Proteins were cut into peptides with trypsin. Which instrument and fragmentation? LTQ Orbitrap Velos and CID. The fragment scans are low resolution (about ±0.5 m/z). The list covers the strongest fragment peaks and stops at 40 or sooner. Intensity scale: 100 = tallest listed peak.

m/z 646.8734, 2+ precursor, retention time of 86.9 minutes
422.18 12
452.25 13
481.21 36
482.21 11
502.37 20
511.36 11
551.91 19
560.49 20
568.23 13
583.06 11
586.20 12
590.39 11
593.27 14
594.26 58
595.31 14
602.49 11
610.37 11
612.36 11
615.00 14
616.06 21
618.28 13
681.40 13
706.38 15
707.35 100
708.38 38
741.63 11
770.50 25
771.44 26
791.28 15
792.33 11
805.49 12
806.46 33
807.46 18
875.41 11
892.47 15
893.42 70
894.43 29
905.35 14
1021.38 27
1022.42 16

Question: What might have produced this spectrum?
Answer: ATVQSVLLDSAGK(+4) [confident]

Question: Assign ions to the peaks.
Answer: {"481.21": "y5+", "482.21": "y5+ isotope", "511.36": "y10++", "568.23": "b6-H2O+", "586.20": "b6+", "594.26": "y6+", "595.31": "y6+ isotope", "681.40": "b7-H2O+", "707.35": "y7+", "708.38": "y7+ isotope", "806.46": "y8+", "807.46": "y8+ isotope", "875.41": "y9-H2O+", "893.42": "y9+", "894.43": "y9+ isotope", "1021.38": "y10+", "1022.42": "y10+ isotope"}